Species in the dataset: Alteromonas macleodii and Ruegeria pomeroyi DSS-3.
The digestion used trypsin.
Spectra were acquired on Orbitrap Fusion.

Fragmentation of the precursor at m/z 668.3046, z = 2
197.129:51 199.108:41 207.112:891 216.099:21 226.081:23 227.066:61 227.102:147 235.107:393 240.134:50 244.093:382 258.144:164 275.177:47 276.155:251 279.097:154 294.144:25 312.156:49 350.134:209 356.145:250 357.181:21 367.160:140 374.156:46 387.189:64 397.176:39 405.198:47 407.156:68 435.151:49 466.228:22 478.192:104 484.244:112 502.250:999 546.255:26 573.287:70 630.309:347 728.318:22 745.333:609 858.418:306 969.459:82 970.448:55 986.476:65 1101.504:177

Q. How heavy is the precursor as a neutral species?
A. Take the m/z, subtract 1.00728, multiply what remains by 2, and you get 1334.595 Da.

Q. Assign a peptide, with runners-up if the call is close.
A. AYDQIDGAPEEK 99%

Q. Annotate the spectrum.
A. y(2) 276.155; y(3) 405.198; y(4) 502.250; y(5) 573.287; y(6) 630.309; y(7) 745.333; y(8) 858.418; y(9) 986.476; y(10) 1101.504; b(2) 235.107; b(3) 350.134; b(4) 478.192; y(2)-18 258.144; y(3)-18 387.189; y(4)-18 484.244; y(9)-17 969.459; a(2) 207.112; internal-PE-28 199.108; internal-DQ-28 216.099; internal-PE 227.102; internal-DQ 244.093; internal-YD 279.097; internal-PEE 356.145; internal-YDQ 407.156

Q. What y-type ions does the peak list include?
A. y2, y3, y4, y5, y6, y7, y8, y9 and y10.

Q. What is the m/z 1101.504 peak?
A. Peak m/z 1101.504 -> y(10): the last 10 residues (DQIDGAPEEK), charge 1+.